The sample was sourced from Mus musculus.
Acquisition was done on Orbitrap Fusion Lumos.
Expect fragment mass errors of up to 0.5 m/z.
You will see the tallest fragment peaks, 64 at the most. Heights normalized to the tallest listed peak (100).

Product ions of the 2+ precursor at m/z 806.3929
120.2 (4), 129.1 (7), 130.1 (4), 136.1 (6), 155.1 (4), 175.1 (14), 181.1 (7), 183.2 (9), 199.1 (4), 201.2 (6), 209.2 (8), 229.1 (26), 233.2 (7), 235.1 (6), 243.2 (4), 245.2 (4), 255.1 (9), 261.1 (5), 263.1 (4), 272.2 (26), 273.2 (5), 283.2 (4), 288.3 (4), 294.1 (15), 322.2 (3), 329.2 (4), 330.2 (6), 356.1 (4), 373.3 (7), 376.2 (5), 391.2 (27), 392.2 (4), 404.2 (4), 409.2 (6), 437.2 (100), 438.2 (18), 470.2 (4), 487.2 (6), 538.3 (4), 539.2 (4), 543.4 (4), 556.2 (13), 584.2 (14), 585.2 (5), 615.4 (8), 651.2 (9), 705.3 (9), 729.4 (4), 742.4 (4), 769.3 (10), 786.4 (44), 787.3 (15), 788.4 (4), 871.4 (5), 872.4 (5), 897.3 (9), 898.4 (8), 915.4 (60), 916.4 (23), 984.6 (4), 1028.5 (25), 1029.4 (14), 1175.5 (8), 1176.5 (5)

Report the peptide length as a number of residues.
Residues: 14.

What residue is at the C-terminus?
It is arginine (R).

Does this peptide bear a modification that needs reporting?
Yes: ammonia loss on the N-terminus.

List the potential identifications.
(-nh3)-QPLDFIEGNQNTPR, very high, 99%

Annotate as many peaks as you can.
mz,ion
175.1,y1
181.1,a2
209.2,b2
255.1,y2-NH3
272.2,y2
294.1,a3
322.2,b3
356.1,y3-NH3
373.3,y3
409.2,a4
437.2,b4
438.2,b4 M+1
470.2,y4-NH3
487.2,y4
556.2,a5
584.2,b5
585.2,b5 M+1
615.4,y5
729.4,y6
769.3,y7-NH3
786.4,y7
787.3,y7 M+1
897.3,y8-H2O
915.4,y8
916.4,y8 M+1
1028.5,y9
1029.4,y9 M+1
1175.5,y10
1176.5,y10 M+1

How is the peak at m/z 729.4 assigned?
The peak at m/z 729.4 belongs to y6, i.e. the last 6 residues (NQNTPR), charge 1+.

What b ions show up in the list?
b2, b3, b4 and b5.

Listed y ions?
y1, y2, y3, y4, y5, y6, y7, y8, y9 and y10.